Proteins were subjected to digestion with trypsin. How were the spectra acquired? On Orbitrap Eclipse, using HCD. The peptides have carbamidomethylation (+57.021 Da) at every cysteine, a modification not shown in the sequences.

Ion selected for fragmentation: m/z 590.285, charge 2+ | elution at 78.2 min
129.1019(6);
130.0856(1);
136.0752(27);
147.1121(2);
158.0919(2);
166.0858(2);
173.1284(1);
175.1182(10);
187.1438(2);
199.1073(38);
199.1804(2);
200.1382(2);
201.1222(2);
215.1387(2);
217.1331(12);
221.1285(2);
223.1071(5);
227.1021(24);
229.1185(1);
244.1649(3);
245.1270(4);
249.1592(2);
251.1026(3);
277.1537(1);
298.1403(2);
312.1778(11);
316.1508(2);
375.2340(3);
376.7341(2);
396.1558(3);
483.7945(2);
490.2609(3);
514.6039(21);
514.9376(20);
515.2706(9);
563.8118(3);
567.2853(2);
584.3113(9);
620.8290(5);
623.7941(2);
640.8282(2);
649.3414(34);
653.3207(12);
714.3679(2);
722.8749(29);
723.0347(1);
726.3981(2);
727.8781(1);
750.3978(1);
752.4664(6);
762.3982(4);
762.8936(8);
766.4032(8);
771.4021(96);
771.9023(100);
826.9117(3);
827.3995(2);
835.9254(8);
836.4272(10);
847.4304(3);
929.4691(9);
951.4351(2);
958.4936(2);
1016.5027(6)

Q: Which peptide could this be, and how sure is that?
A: YSYLYDLSR
Probability: 99%

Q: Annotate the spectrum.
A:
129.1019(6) [none];
130.0856(1) [none];
136.0752(27) [imm(Y)];
147.1121(2) [none];
158.0919(2) [y1-NH3];
166.0858(2) [none];
173.1284(1) [none];
175.1182(10) [y1];
187.1438(2) [none];
199.1073(38) [none];
199.1804(2) [none];
200.1382(2) [none];
201.1222(2) [none];
215.1387(2) [none];
217.1331(12) [none];
221.1285(2) [none];
223.1071(5) [a2];
227.1021(24) [none];
229.1185(1) [none];
244.1649(3) [none];
245.1270(4) [y2-NH3];
249.1592(2) [none];
251.1026(3) [b2];
277.1537(1) [none];
298.1403(2) [none];
312.1778(11) [none];
316.1508(2) [none];
375.2340(3) [y3];
376.7341(2) [none];
396.1558(3) [b3-H2O];
483.7945(2) [none];
490.2609(3) [y4];
514.6039(21) [none];
514.9376(20) [none];
515.2706(9) [none];
563.8118(3) [none];
567.2853(2) [none];
584.3113(9) [none];
620.8290(5) [none];
623.7941(2) [none];
640.8282(2) [none];
649.3414(34) [none];
653.3207(12) [y5];
714.3679(2) [none];
722.8749(29) [none];
723.0347(1) [none];
726.3981(2) [none];
727.8781(1) [none];
750.3978(1) [none];
752.4664(6) [none];
762.3982(4) [none];
762.8936(8) [none];
766.4032(8) [y6];
771.4021(96) [none];
771.9023(100) [none];
826.9117(3) [none];
827.3995(2) [none];
835.9254(8) [none];
836.4272(10) [none];
847.4304(3) [none];
929.4691(9) [y7];
951.4351(2) [none];
958.4936(2) [none];
1016.5027(6) [y8]

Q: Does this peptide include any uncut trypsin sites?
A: Zero missed sites.

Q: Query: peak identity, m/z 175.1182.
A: That's y1 at m/z 175.1182, in other words the last residue (R), charge 1+.

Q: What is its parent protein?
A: Neuroblastoma-amplified sequence isoform X1 (Nbas, A0A9J7G9A5), residues 1974 to 1982.

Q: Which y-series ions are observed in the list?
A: y1, y3, y4, y5, y6, y7 and y8.